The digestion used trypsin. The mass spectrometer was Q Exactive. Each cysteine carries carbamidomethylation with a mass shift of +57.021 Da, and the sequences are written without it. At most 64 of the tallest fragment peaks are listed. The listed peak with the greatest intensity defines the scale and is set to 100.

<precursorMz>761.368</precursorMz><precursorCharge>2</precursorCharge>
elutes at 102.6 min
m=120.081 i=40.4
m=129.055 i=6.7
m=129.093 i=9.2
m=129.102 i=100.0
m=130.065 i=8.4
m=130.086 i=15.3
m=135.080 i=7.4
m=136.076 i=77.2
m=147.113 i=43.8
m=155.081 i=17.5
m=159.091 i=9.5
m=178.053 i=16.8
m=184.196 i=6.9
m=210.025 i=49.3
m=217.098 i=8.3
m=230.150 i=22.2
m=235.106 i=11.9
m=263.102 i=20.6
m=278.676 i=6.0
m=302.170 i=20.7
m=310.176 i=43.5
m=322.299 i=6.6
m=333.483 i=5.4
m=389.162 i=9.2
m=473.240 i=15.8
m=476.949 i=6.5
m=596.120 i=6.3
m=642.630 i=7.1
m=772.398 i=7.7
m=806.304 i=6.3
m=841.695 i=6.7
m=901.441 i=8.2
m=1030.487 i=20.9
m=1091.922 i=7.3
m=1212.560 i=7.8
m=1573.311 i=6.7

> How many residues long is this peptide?
Residue count: 11.

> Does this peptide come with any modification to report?
No modifications to list.

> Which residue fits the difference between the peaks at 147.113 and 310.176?
The observed gap, 163.063, agrees with the residue mass of tyrosine (Y), 163.063.

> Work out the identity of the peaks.
147.113 = y1, 310.176 = y2, 473.240 = y3, 772.398 = y5, 901.441 = y6, 1030.487 = y7, 263.102 = b2, 1212.560 = b9, 129.102 = y1-H2O, 130.086 = y1-NH3, 235.106 = a2, 230.150 = int(TK), 120.081 = immonium F, 136.076 = immonium Y, 159.091 = immonium W

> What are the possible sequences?
* FDTKEEWLYYK 0.99